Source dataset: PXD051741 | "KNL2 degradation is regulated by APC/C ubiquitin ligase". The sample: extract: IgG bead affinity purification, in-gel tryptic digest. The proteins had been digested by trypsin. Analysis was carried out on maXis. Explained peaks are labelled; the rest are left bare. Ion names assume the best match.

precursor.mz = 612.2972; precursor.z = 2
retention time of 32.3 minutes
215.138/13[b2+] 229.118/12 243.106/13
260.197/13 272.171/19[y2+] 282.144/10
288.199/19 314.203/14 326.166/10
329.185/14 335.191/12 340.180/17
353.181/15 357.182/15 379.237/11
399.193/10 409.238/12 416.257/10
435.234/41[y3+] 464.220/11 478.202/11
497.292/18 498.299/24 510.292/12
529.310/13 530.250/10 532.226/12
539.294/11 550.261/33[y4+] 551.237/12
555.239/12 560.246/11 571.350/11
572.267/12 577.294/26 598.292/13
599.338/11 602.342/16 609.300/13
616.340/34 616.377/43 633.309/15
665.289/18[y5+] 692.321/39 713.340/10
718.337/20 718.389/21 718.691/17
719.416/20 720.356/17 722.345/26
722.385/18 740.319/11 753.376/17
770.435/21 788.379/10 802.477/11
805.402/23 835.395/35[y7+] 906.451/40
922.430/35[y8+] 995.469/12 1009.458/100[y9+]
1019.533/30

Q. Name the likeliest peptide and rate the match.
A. TLSSGLDDYPR (secure)

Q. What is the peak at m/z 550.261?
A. For m/z 550.261, the assignment is y4+: the last 4 residues (DYPR), charge 1+.